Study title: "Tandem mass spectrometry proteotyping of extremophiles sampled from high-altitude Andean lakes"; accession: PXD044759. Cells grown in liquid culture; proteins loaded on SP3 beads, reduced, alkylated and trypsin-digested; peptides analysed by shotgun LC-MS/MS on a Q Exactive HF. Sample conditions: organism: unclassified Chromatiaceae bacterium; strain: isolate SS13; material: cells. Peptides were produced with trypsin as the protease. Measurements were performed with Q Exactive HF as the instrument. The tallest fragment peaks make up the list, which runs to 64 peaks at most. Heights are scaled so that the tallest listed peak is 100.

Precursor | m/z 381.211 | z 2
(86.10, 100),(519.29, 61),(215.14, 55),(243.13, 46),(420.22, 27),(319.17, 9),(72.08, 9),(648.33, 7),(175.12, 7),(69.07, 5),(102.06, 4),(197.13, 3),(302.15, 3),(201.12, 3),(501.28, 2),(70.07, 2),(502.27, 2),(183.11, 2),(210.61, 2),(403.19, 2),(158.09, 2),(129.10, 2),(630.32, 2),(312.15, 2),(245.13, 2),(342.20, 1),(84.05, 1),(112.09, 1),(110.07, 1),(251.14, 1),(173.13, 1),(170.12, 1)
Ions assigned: y1 +R 175.12, y3 +GS 319.17, y4 +T 420.22, y4^2 210.61, y5 +V 519.29, y6 +E 648.33, b2 +IE 243.13, b3 +V 342.20, y1-NH3 158.09, y2-NH3 245.13, y3-NH3 302.15, y4-NH3 403.19, y5-H2O 501.28, y5-NH3 502.27, y5-H2O^2 251.14, y6-H2O 630.32, a2 215.14, internal-VT-CO 173.13, internal-VT-H2O 183.11, internal-VT 201.12, imm(V) 72.08, imm(E-H2O) 84.05, imm(L/I) 86.10, imm(E) 102.06, imm(R-NH3) 112.09
ID: IEVTGSR
ID confidence: near certain, 98%
Modified residues: none | Formula: C31H56N10O12 | Monoisotopic mass: 760.4079 Da | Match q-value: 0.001 | Measured neutral mass: 760.407 Da | Stretches of unproven order: G5-S6